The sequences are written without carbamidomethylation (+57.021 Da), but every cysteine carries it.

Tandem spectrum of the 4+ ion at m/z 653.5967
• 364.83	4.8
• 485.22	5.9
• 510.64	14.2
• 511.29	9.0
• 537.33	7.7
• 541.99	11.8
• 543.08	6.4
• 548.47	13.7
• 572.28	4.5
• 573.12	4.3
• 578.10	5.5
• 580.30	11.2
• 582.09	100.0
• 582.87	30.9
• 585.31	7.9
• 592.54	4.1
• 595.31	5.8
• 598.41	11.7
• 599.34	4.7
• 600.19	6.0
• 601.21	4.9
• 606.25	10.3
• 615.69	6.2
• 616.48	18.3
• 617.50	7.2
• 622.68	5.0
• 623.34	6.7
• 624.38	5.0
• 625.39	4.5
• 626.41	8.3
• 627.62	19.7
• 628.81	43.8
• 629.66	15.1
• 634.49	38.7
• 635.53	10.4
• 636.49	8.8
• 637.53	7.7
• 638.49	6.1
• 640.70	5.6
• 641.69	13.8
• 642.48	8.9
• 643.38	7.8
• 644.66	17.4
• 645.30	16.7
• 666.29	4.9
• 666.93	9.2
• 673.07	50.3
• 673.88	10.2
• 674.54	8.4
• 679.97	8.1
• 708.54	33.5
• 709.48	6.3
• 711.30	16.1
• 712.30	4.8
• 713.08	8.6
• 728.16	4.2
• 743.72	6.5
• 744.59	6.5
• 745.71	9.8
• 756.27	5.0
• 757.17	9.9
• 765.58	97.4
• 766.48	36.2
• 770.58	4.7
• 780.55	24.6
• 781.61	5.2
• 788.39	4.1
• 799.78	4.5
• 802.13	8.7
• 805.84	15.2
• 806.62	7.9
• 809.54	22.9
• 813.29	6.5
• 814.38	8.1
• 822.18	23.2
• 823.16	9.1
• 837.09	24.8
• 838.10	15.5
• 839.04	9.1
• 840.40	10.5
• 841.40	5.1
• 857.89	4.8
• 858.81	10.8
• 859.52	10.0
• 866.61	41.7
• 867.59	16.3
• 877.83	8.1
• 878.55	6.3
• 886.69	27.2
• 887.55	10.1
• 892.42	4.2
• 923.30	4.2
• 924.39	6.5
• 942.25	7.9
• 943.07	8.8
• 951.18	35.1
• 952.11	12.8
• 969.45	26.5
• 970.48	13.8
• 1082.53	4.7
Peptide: VPSVQSIEELNALCIDDKPVEKK
Match probability: 0.99
Mods: only the fixed ones | Chemical formula: C113H191N29O39S | Calculated mass: 2610.3575 Da | Share of listed intensity explained: 31% | Bonds covered: 9 of 22 | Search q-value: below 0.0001 | Species: Magallana gigas
Peak labels:
y10++	616.48
y11++	673.07
y12++	708.54
y13++	765.58
y14++	822.18
y15++	886.69
y16++	951.18
b5	511.29
b6	598.41
b8	840.40
b9	969.45
b10	1082.53
b6-H2O	580.30
b12++ or y16+++	634.49
b6 M+1	599.34
b8 M+1	841.40
b9 M+1	970.48

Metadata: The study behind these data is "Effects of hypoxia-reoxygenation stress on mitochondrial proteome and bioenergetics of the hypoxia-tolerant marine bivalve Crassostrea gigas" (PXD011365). This sample is of Magallana gigas origin. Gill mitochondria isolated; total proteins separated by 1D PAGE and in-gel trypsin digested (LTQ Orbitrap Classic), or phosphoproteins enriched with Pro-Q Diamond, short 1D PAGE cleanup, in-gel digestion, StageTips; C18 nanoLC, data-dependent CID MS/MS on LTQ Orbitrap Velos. The enzyme used for digestion was trypsin. The fragment scans are low resolution (about ±0.5 m/z).